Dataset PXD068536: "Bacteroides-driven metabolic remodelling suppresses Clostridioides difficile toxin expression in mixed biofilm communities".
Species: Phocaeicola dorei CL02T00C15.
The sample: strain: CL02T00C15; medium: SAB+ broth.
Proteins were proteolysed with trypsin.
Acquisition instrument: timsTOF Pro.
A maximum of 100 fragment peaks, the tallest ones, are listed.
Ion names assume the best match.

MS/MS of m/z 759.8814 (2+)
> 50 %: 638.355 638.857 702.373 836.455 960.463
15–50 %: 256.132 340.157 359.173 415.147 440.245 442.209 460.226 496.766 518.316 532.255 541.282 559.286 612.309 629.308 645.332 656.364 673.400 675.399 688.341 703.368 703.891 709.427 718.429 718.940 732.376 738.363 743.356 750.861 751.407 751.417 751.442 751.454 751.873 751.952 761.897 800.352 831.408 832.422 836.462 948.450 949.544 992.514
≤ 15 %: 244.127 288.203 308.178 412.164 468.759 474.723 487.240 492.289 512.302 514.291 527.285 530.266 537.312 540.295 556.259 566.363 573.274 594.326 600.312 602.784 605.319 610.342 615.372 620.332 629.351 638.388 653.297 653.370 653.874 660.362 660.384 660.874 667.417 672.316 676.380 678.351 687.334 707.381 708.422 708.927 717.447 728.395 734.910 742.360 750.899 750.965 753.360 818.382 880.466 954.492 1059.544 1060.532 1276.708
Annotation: y(8) at 960.463, y(6) at 702.373, y(7) at 831.408, b(5)-H2O at 541.282, b(4) at 460.226, p-H2O 2+ at 750.861, b(5) at 559.286, b(7)-NH3 at 800.352, y(11)-NH3 2+ at 629.308, b(6) at 688.341, b(3) at 359.173, b(4)-H2O at 442.209, y(9) at 1059.544, y(9) 2+ at 530.266, y(2) at 288.203
Match: MLNTVEEGLEDIR - 99%
Modifications: none; Chemical formula: C63H107N17O24S; Calculated monoisotopic mass: 1517.7396 Da; Explained intensity: 20%; Bond coverage: 6 of 12; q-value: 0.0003; Measured neutral mass: 1517.748 Da; Order not fixed by the main ion series: M1-N3, G8-D11, I12-R13